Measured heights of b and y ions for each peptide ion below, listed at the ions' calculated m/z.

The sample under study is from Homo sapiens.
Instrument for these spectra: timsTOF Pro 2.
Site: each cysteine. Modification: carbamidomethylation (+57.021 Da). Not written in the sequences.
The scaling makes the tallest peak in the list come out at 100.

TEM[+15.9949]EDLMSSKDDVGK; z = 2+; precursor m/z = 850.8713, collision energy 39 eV
303.203 = 100 "y_3" / 378.133 = 12 "b_3" / 418.230 = 51 "y_4" / 507.176 = 39 "b_4" / 533.257 = 13 "y_5"
622.203 = 92 "b_5" / 661.352 = 29 "y_6" / 735.287 = 25 "b_6" / 748.384 = 13 "y_7" / 835.416 = 12 "y_8"
866.327 = 51 "b_7" / 966.456 = 14 "y_9" / 1079.540 = 12 "y_10" / 1194.567 = 29 "y_11" / 1283.513 = 58 "b_11"
1323.610 = 58 "y_12" / 1398.540 = 33 "b_12" / 1554.630 = 27 "b_14"

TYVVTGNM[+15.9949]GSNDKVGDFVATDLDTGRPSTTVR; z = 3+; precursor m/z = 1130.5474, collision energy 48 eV
265.118 = 100 "b_2" / 364.187 = 33 "b_3" / 487.773 = 75 "y_9^2" / 601.828 = 86 "y_11^2" / 621.324 = 85 "b_6"
660.367 = 75 "y_6" / 1125.572 = 49 "y_21^2" / 1254.620 = 34 "y_24^2" / 1385.159 = 59 "y_26^2" / 1413.670 = 66 "y_27^2"
1464.194 = 30 "y_28^2" / 1513.728 = 29 "y_29^2"

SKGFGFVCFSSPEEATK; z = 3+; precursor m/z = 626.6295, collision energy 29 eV
319.198 = 18 "y_3" / 337.671 = 100 "y_6^2" / 381.187 = 14 "y_7^2" / 442.210 = 31 "b_8^2" / 448.240 = 16 "y_4"
477.246 = 41 "b_5" / 559.260 = 17 "b_10^2" / 577.283 = 9 "y_5" / 578.253 = 31 "y_10^2" / 624.314 = 46 "b_6"
674.336 = 44 "y_6" / 723.382 = 23 "b_7" / 761.368 = 44 "y_7" / 848.400 = 53 "y_8" / 866.388 = 30 "b_16^2"
883.413 = 30 "b_8" / 995.468 = 14 "y_9" / 1030.481 = 6 "b_9" / 1155.499 = 24 "y_10"

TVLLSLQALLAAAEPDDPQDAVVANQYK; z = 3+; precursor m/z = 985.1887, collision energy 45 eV
310.176 = 14 "y_2" / 314.207 = 65 "b_3" / 427.292 = 82 "b_4" / 552.278 = 100 "y_4" / 616.817 = 53 "y_11^2"
623.315 = 36 "y_5" / 627.408 = 32 "b_6" / 722.383 = 12 "y_6" / 755.466 = 21 "b_7" / 780.370 = 11 "y_14^2"
826.503 = 66 "b_8" / 844.892 = 54 "y_15^2" / 892.489 = 11 "y_8" / 939.587 = 43 "b_9" / 1007.516 = 45 "y_9"
1052.671 = 23 "b_10" / 1123.708 = 32 "b_11" / 1194.746 = 10 "b_12" / 1232.627 = 11 "y_11" / 1559.734 = 25 "y_14"

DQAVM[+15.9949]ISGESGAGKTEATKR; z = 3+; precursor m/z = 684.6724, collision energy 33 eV
244.093 = 25 "b_2" / 315.130 = 40 "b_3" / 414.198 = 21 "b_4" / 475.299 = 44 "y_4" / 509.786 = 28 "y_10^2"
553.302 = 28 "y_11^2" / 561.234 = 29 "b_5" / 646.334 = 32 "y_13^2" / 689.850 = 100 "y_14^2" / 705.389 = 46 "y_6"
746.392 = 55 "y_15^2" / 819.909 = 16 "y_16^2" / 833.484 = 7 "y_7" / 869.444 = 23 "y_17^2" / 904.962 = 17 "y_18^2"
1018.564 = 7 "y_10" / 1105.596 = 20 "y_11" / 1162.505 = 8 "b_12" / 1291.660 = 18 "y_13" / 1378.692 = 16 "y_14"

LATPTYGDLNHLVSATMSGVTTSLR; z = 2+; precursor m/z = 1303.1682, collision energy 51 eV
375.235 = 100 "y_3" / 577.330 = 42 "y_5" / 733.420 = 94 "y_7" / 820.452 = 86 "y_8" / 951.493 = 50 "y_9"
1046.515 = 50 "b_10" / 1183.574 = 30 "b_11" / 1210.610 = 56 "y_12" / 1296.658 = 22 "b_12" / 1309.678 = 48 "y_13"
1395.727 = 52 "b_13" / 1422.762 = 66 "y_14" / 1553.796 = 58 "b_15"

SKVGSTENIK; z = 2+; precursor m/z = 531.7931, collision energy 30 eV
216.134 = 24 "b_2" / 260.197 = 18 "y_2" / 315.203 = 39 "b_3" / 372.224 = 22 "b_4" / 374.240 = 29 "y_3"
459.256 = 8 "b_5" / 503.282 = 3 "y_4" / 560.304 = 24 "b_6" / 604.330 = 15 "y_5" / 691.362 = 33 "y_6"
748.384 = 100 "y_7" / 803.389 = 17 "b_8" / 847.452 = 90 "y_8" / 916.473 = 5 "b_9"

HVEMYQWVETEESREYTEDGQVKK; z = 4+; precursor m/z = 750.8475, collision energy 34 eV
237.135 = 29 "b_2" / 275.208 = 3 "y_2" / 330.644 = 23 "b_5^2" / 366.177 = 41 "b_3" / 374.276 = 23 "y_3"
394.673 = 53 "b_6^2" / 452.740 = 15 "y_8^2" / 487.713 = 34 "b_7^2" / 497.218 = 100 "b_4" / 502.335 = 10 "y_4"
534.272 = 15 "y_9^2" / 537.247 = 38 "b_8^2" / 559.356 = 17 "y_5" / 601.769 = 9 "b_9^2" / 652.292 = 17 "b_10^2"
660.281 = 78 "b_5" / 674.383 = 16 "y_6" / 676.844 = 15 "y_11^2" / 720.360 = 7 "y_12^2" / 784.881 = 9 "y_13^2"
788.340 = 97 "b_6" / 803.426 = 4 "y_7" / 849.402 = 10 "y_14^2" / 899.926 = 20 "y_15^2" / 902.902 = 14 "b_14^2"
904.473 = 16 "y_8" / 964.448 = 83 "y_16^2" / 967.423 = 16 "b_15^2" / 974.419 = 28 "b_7" / 1013.982 = 60 "y_17^2"
1067.537 = 18 "y_9" / 1073.487 = 12 "b_8" / 1107.021 = 11 "y_18^2" / 1171.051 = 12 "y_19^2" / 1250.024 = 3 "b_20^2"
1439.713 = 13 "y_12"

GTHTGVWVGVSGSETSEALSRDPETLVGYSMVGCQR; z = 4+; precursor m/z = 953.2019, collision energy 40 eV
296.135 = 36 "b_3" / 303.178 = 45 "y_2" / 370.180 = 24 "b_7^2" / 419.714 = 13 "b_8^2" / 454.204 = 9 "b_5"
463.208 = 58 "y_3" / 497.759 = 19 "b_10^2" / 500.721 = 46 "y_8^2" / 520.230 = 87 "y_4" / 529.231 = 87 "y_9^2"
541.275 = 41 "b_11^2" / 553.273 = 50 "b_6" / 569.786 = 33 "b_12^2" / 578.766 = 64 "y_10^2" / 619.298 = 63 "y_5"
677.823 = 39 "b_14^2" / 739.352 = 9 "b_7" / 750.339 = 38 "y_6" / 750.353 = 11 "y_13^2" / 836.384 = 38 "b_17^2"
837.371 = 33 "y_7" / 838.421 = 72 "b_8" / 871.903 = 100 "b_18^2" / 895.442 = 11 "b_9" / 928.445 = 41 "b_19^2"
977.959 = 31 "y_17^2" / 994.510 = 30 "b_10" / 1000.434 = 19 "y_8" / 1034.501 = 55 "y_18^2" / 1050.011 = 36 "b_21^2"
1057.455 = 88 "y_9" / 1070.020 = 55 "y_19^2" / 1081.542 = 39 "b_11" / 1107.525 = 28 "b_22^2" / 1134.541 = 47 "y_20^2"
1156.051 = 58 "b_23^2" / 1156.524 = 22 "y_10" / 1178.057 = 61 "y_21^2" / 1220.572 = 19 "b_24^2" / 1225.596 = 9 "b_13"
1228.581 = 19 "y_22^2" / 1271.096 = 37 "b_25^2" / 1293.102 = 19 "y_23^2" / 1327.638 = 69 "b_26^2" / 1354.639 = 42 "b_14"
1365.129 = 93 "y_25^2" / 1377.172 = 56 "b_27^2" / 1405.683 = 60 "b_28^2" / 1455.686 = 38 "b_15" / 1596.751 = 10 "y_14"

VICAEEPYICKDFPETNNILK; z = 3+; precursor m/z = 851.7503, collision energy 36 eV
373.190 = 51 "b_3" / 373.281 = 33 "y_3" / 444.228 = 57 "b_4" / 464.759 = 68 "y_8^2" / 538.293 = 36 "y_9^2"
573.270 = 26 "b_5" / 601.367 = 8 "y_5" / 659.854 = 25 "y_11^2" / 702.313 = 33 "b_6" / 739.836 = 74 "b_12^2"
739.869 = 41 "y_12^2" / 796.411 = 33 "y_13^2" / 799.365 = 8 "b_7" / 831.457 = 42 "y_7" / 877.943 = 8 "y_14^2"
926.469 = 72 "y_15^2" / 928.510 = 40 "y_8" / 990.990 = 25 "y_16^2" / 1055.512 = 42 "y_17^2" / 1075.578 = 19 "y_9"
1090.985 = 23 "b_18^2" / 1091.030 = 100 "y_18^2" / 1171.046 = 80 "y_19^2" / 1190.605 = 41 "y_10" / 1227.588 = 28 "y_20^2"
1235.543 = 11 "b_10" / 1318.700 = 48 "y_11" / 1478.731 = 25 "y_12"

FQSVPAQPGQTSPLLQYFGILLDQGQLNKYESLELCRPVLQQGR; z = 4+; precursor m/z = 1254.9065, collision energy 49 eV
276.134 = 69 "b_2" / 363.166 = 100 "b_3" / 462.235 = 19 "b_4" / 630.325 = 58 "b_6" / 758.383 = 47 "b_7"
924.475 = 68 "y_15^2" / 1429.253 = 47 "y_24^2"